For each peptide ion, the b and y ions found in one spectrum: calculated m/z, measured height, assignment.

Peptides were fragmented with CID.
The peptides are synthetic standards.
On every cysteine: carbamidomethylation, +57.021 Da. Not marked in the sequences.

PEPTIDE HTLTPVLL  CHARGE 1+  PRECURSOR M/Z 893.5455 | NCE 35
352.20 | 20 [b3]
441.31 | 220 [y4]
453.25 | 360 [b4]
542.35 | 120 [y5]
550.30 | 10 [b5]
649.37 | 270 [b6]
655.44 | 60 [y6]
756.49 | 30 [y7]
762.45 | 999 [b7]

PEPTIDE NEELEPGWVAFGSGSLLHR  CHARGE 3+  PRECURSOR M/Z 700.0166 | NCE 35
244.09 | 110 [b2]
373.14 | 130 [b3]
486.22 | 80 [b4]
487.26 | 30 [y9^2]
572.32 | 30 [y11^2]
615.26 | 100 [b5]
665.36 | 90 [y12^2]
682.40 | 50 [y6]
742.39 | 939 [y14^2]
806.92 | 519 [y15^2]
826.45 | 20 [y8]
863.46 | 649 [y16^2]
927.98 | 999 [y17^2]

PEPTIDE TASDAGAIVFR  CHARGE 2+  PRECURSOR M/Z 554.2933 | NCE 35
173.09 | 160 [b2]
175.12 | 250 [y1]
260.12 | 50 [b3]
303.19 | 300 [y5^2]
322.19 | 350 [y2]
375.15 | 120 [b4]
421.26 | 529 [y3]
424.73 | 150 [y8^2]
446.19 | 300 [b5]
468.25 | 320 [y9^2]
503.21 | 70 [b6]
534.34 | 519 [y4]
574.25 | 210 [b7]
605.38 | 999 [y5]
662.40 | 869 [y6]
687.33 | 280 [b8]
733.44 | 270 [y7]
786.40 | 170 [b9]
848.46 | 170 [y8]
933.47 | 280 [b10]
935.49 | 899 [y9]

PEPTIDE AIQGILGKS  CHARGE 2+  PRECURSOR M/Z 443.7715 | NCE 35
185.13 | 282 [b2]
234.14 | 61 [y2]
291.17 | 383 [y3]
313.19 | 282 [b3]
351.71 | 474 [y7^2]
370.21 | 101 [b4]
391.25 | 343 [b8^2]
404.25 | 313 [y4]
408.25 | 40 [y8^2]
483.29 | 999 [b5]
517.33 | 61 [y5]
574.36 | 585 [y6]
596.38 | 394 [b6]
653.40 | 101 [b7]
702.41 | 696 [y7]
781.49 | 444 [b8]

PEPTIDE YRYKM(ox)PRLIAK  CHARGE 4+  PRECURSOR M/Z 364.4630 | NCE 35
147.11 | 10 [y1]
306.17 | 20 [b4^2]
320.17 | 20 [b2]
349.24 | 999 [y6^2]
413.23 | 20 [b9^3]
422.76 | 50 [y7^2]
428.21 | 140 [b6^2]
431.26 | 20 [y10^3]
436.91 | 40 [b10^3]
611.33 | 40 [b4]
619.35 | 40 [b9^2]

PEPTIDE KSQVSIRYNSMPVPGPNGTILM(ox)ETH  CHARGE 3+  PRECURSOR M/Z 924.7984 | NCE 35
386.17 | 10 [y3]
443.26 | 10 [b4]
530.29 | 10 [b5]
533.20 | 40 [y4]
538.80 | 10 [b9^2]
564.77 | 60 [y10^2]
582.31 | 30 [b10^2]
593.28 | 20 [y11^2]
641.81 | 649 [y12^2]
643.38 | 40 [b6]
646.29 | 50 [y5]
647.83 | 130 [b11^2]
696.36 | 150 [b12^2]
739.87 | 90 [y14^2]
745.89 | 999 [b13^2]
759.37 | 40 [y6]
794.42 | 60 [b14^2]
799.48 | 30 [b7]
805.39 | 20 [y15^2]
822.93 | 80 [b15^2]
848.91 | 40 [y16^2]
860.42 | 40 [y7]
871.46 | 40 [b16^2]
905.93 | 20 [y17^2]
956.99 | 20 [b18^2]
962.54 | 20 [b8]
1007.51 | 30 [b19^2]
1031.48 | 20 [y9]
1064.05 | 40 [b20^2]
1065.51 | 40 [y19^2]
1076.58 | 20 [b9]
1120.60 | 30 [b21^2]
1122.05 | 30 [y20^2]
1128.54 | 90 [y10]
1163.62 | 20 [b10]
1165.57 | 50 [y21^2]
1185.56 | 70 [y11]
1194.11 | 30 [b22^2]
1215.10 | 40 [y22^2]
1258.64 | 100 [b23^2]
1279.13 | 30 [y23^2]
1282.61 | 759 [y12]
1294.66 | 180 [b11]
1309.16 | 170 [b24^2]
1322.65 | 170 [y24^2]
1381.68 | 20 [y13]
1478.73 | 60 [y14]
1490.78 | 460 [b13]

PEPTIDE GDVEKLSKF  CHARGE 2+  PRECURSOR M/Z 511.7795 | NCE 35
166.09 | 120 [y1]
173.06 | 40 [b2]
272.12 | 130 [b3]
294.18 | 100 [y2]
365.19 | 10 [b7^2]
381.21 | 140 [y3]
401.17 | 190 [b4]
425.76 | 999 [y7^2]
429.24 | 150 [b8^2]
483.27 | 120 [y8^2]
494.30 | 480 [y4]
529.26 | 50 [b5]
622.39 | 260 [y5]
642.35 | 180 [b6]
729.38 | 290 [b7]
751.43 | 310 [y6]
850.50 | 60 [y7]
857.47 | 230 [b8]

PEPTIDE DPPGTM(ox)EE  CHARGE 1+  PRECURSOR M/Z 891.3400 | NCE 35
424.14 | 20 [y3]
468.21 | 30 [b5]
525.19 | 20 [y4]
615.24 | 320 [b6]
679.26 | 999 [y6]
744.29 | 270 [b7]
776.31 | 320 [y7]

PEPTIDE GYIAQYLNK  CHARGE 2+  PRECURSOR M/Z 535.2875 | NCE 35
221.09 | 220 [b2]
261.16 | 320 [y2]
333.18 | 10 [y5^2]
334.18 | 400 [b3]
374.24 | 100 [y3]
405.21 | 280 [b4]
425.25 | 310 [y7^2]
506.78 | 40 [y8^2]
665.36 | 350 [y5]
696.34 | 130 [b6]
736.40 | 999 [y6]
809.42 | 340 [b7]
849.48 | 350 [y7]
923.46 | 120 [b8]

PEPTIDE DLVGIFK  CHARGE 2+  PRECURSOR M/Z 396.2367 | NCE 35
147.11 | 20 [y1]
229.12 | 360 [b2]
282.18 | 70 [y5^2]
294.18 | 90 [y2]
328.19 | 160 [b3]
338.72 | 20 [y6^2]
385.21 | 20 [b4]
407.27 | 30 [y3]
464.29 | 629 [y4]
498.29 | 40 [b5]
563.36 | 999 [y5]
645.36 | 30 [b6]